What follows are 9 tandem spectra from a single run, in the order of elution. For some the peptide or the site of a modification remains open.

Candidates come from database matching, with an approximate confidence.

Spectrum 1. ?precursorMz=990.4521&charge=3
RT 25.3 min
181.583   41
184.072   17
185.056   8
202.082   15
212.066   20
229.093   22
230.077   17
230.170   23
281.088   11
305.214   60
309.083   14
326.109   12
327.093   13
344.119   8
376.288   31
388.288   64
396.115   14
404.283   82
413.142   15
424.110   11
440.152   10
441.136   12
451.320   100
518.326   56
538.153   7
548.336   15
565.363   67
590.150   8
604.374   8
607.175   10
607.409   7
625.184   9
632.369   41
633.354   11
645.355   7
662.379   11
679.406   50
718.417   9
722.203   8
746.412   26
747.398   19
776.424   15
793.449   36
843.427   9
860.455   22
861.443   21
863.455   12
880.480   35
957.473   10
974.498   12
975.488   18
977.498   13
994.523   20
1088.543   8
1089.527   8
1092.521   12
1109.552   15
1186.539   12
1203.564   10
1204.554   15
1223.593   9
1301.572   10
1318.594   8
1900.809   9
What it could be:
- [+304.2071]-VNNNNNNDNSNNNNDNSNNNK[+304.2071] (confidence 90%)
Intensity explained: 67%; Species: Plasmodium falciparum; Measured neutral mass: 2968.334 Da; Order not fixed by the main ion series: N9-N13
Fragment ions:
181.583   41 <unassigned>
184.072   17 <NS-H2O internal>
185.056   8 <unassigned>
202.082   15 <NS internal>
212.066   20 <unassigned>
229.093   22 <NN internal>
230.077   17 <ND internal>
230.170   23 <unassigned>
281.088   11 <unassigned>
305.214   60 <whole tag>
309.083   14 <unassigned>
326.109   12 <unassigned>
327.093   13 <unassigned>
344.119   8 <NND internal>
376.288   31 <a1>
388.288   64 <unassigned>
396.115   14 <unassigned>
404.283   82 <b1>
413.142   15 <unassigned>
424.110   11 <unassigned>
440.152   10 <unassigned>
441.136   12 <unassigned>
451.320   100 <y1>
518.326   56 <b2>
538.153   7 <unassigned>
548.336   15 <y2-NH3>
565.363   67 <y2>
590.150   8 <unassigned>
604.374   8 <a3>
607.175   10 <unassigned>
607.409   7 <unassigned>
625.184   9 <unassigned>
632.369   41 <b3>
633.354   11 <unassigned>
645.355   7 <unassigned>
662.379   11 <y3-NH3>
679.406   50 <y3>
718.417   9 <a4>
722.203   8 <unassigned>
746.412   26 <b4>
747.398   19 <unassigned>
776.424   15 <y4-NH3>
793.449   36 <y4>
843.427   9 <b5-NH3>
860.455   22 <b5>
861.443   21 <unassigned>
863.455   12 <y5-NH3>
880.480   35 <y5>
957.473   10 <b6-NH3>
974.498   12 <b6>
975.488   18 <unassigned>
977.498   13 <y6-NH3>
994.523   20 <y6>
1088.543   8 <b7>
1089.527   8 <unassigned>
1092.521   12 <y7-NH3>
1109.552   15 <y7>
1186.539   12 <b8-NH3>
1203.564   10 <b8>
1204.554   15 <unassigned>
1223.593   9 <y8>
1301.572   10 <unassigned>
1318.594   8 <unassigned>
1900.809   9 <unassigned>

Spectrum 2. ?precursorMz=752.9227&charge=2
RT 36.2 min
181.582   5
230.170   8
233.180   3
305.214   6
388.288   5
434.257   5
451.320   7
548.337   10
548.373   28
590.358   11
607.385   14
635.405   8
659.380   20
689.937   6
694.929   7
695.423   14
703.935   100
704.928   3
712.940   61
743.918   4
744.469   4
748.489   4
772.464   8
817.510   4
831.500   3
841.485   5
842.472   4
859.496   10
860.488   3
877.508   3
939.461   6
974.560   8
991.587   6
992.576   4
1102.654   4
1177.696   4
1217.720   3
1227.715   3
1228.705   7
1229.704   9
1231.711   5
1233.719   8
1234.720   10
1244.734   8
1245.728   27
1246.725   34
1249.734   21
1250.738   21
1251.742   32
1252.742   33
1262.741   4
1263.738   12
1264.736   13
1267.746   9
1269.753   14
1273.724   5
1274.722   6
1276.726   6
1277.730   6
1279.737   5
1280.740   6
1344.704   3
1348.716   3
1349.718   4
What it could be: no peptide assigned
Measured neutral mass: 1503.831 Da

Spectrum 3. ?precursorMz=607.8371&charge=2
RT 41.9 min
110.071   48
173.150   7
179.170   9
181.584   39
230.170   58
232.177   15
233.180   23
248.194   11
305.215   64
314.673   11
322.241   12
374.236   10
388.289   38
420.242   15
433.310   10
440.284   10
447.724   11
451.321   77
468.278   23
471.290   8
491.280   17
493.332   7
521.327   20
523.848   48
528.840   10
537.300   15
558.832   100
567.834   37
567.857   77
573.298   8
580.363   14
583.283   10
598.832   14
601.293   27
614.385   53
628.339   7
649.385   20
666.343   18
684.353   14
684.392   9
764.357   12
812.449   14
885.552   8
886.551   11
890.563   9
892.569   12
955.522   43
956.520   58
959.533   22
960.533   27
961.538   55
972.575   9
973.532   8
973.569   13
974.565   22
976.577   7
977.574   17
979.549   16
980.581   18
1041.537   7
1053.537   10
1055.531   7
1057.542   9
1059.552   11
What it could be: not identified
Measured neutral mass: 1213.660 Da

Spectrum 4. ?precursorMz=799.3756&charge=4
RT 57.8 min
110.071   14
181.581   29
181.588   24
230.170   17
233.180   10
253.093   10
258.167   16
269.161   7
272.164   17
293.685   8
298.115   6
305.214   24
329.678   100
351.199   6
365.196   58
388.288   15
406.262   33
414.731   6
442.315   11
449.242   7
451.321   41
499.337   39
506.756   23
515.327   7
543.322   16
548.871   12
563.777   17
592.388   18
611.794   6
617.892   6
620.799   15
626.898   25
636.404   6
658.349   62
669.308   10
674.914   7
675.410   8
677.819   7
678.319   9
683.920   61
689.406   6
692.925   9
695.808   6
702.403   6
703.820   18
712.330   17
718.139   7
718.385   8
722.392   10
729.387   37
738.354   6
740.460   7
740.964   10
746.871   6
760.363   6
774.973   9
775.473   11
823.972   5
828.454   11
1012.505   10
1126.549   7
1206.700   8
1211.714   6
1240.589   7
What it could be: no reliable match
Measured neutral mass: 3193.473 Da

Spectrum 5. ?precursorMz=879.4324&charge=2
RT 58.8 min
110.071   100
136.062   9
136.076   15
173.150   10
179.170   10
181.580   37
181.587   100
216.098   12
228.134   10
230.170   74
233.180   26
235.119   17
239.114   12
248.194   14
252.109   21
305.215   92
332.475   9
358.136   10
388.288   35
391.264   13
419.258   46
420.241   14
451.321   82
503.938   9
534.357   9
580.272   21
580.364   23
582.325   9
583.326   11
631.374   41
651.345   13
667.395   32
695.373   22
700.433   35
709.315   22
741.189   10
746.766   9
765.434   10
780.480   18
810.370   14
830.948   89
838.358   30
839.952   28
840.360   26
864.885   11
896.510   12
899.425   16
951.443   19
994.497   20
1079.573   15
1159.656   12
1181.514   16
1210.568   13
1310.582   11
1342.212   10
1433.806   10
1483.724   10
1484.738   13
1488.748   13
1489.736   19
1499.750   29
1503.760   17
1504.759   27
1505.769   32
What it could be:
- [+304.2071]-NYS[+79.9663]NDISEK[+304.2071] (confidence 95%)
Intensity explained: 22%; Species: Plasmodium falciparum; Measured neutral mass: 1756.850 Da; Order not fixed by the main ion series: S3-D5
Fragment ions:
110.071   100 <unassigned>
136.062   9 <unassigned>
136.076   15 <imm Y>
173.150   10 <unassigned>
179.170   10 <unassigned>
181.580   37 <unassigned>
181.587   100 <unassigned>
216.098   12 <unassigned>
228.134   10 <unassigned>
230.170   74 <unassigned>
233.180   26 <unassigned>
235.119   17 <unassigned>
239.114   12 <unassigned>
248.194   14 <unassigned>
252.109   21 <unassigned>
305.215   92 <whole tag>
332.475   9 <unassigned>
358.136   10 <unassigned>
388.288   35 <unassigned>
391.264   13 <a1>
419.258   46 <b1>
420.241   14 <unassigned>
451.321   82 <y1>
503.938   9 <unassigned>
534.357   9 <unassigned>
580.272   21 <unassigned>
580.364   23 <y2>
582.325   9 <b2>
583.326   11 <unassigned>
631.374   41 <unassigned>
651.345   13 <b3-H3PO4>
667.395   32 <y3>
695.373   22 <unassigned>
700.433   35 <unassigned>
709.315   22 <unassigned>
741.189   10 <unassigned>
746.766   9 <unassigned>
765.434   10 <unassigned>
780.480   18 <y4>
810.370   14 <unassigned>
830.948   89 <unassigned>
838.358   30 <unassigned>
839.952   28 <unassigned>
840.360   26 <unassigned>
864.885   11 <unassigned>
896.510   12 <unassigned>
899.425   16 <unassigned>
951.443   19 <unassigned>
994.497   20 <unassigned>
1079.573   15 <unassigned>
1159.656   12 <unassigned>
1181.514   16 <unassigned>
1210.568   13 <unassigned>
1310.582   11 <unassigned>
1342.212   10 <unassigned>
1433.806   10 <unassigned>
1483.724   10 <unassigned>
1484.738   13 <unassigned>
1488.748   13 <unassigned>
1489.736   19 <unassigned>
1499.750   29 <unassigned>
1503.760   17 <unassigned>
1504.759   27 <unassigned>
1505.769   32 <unassigned>

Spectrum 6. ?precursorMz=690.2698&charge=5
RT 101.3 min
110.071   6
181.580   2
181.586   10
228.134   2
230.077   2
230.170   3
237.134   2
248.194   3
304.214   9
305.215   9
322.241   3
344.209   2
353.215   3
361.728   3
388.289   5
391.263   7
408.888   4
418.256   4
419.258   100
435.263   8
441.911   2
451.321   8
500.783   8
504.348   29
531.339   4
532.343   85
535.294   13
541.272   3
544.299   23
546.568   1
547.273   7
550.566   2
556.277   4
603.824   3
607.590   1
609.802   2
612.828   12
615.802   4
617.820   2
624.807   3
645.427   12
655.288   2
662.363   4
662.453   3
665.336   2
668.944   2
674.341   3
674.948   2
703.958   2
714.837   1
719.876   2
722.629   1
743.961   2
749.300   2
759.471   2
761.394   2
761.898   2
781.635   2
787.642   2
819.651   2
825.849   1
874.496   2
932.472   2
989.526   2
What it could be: no peptide assigned
Measured neutral mass: 3446.313 Da

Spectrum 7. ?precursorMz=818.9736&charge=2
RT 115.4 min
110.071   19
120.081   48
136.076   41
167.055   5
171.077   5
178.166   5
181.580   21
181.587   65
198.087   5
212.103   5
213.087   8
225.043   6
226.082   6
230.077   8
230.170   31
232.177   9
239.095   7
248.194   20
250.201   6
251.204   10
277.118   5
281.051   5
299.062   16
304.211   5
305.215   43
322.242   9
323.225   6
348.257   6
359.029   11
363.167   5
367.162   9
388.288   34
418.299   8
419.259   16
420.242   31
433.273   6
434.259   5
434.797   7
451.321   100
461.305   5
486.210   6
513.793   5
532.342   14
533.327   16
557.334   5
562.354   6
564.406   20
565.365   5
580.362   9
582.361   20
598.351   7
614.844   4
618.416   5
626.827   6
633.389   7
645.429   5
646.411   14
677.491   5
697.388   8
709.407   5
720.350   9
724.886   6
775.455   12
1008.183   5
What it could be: none found
Measured neutral mass: 1635.933 Da

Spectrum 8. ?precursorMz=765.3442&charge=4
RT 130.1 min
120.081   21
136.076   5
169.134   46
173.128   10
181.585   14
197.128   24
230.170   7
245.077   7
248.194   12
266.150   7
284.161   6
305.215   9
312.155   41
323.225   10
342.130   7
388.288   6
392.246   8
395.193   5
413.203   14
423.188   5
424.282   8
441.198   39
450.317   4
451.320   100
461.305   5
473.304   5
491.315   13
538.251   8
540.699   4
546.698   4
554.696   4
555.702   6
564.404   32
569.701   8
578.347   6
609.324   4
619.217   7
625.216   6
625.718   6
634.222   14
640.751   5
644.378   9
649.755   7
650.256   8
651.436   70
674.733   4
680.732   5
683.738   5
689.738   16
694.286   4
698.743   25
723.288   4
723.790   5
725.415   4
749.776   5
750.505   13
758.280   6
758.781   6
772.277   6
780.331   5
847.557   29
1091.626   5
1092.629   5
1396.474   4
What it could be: unassigned
Measured neutral mass: 3057.348 Da

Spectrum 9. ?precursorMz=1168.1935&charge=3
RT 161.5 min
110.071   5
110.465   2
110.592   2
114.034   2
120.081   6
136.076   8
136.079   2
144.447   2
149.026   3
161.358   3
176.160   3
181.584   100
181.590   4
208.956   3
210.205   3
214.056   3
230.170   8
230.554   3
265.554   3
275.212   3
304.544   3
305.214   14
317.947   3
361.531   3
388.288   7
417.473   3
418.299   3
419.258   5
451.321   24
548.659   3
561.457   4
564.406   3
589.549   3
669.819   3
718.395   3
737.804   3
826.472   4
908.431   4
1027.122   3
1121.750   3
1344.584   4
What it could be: unidentified
Measured neutral mass: 3501.559 Da

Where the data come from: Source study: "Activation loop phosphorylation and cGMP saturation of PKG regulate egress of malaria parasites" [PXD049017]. The sample was obtained from Plasmodium falciparum 3D7. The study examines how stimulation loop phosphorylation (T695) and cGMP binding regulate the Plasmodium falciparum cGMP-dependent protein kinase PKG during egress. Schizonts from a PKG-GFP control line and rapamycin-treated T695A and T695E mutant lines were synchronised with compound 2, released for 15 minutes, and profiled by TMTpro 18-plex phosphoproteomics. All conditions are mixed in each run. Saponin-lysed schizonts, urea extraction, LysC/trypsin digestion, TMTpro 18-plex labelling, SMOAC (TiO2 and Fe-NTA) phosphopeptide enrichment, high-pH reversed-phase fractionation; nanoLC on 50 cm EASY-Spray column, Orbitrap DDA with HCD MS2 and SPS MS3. Conditions of this sample: strain: 3D7; material: schizonts; treatment: compound 2 for 2 h then washout for 15 min; extract: phosphopeptides (SMOAC TiO2 and Fe-NTA), high pH reversed-phase fraction; tmt mix: PKG-GFP control, pkg T695A and pkg T695E lines (rapamycin treated), 3 biological x 2 technical replicates; fraction: 4. Digestion was done with trypsin. Fragment spectra were generated by HCD and measured on Orbitrap Eclipse.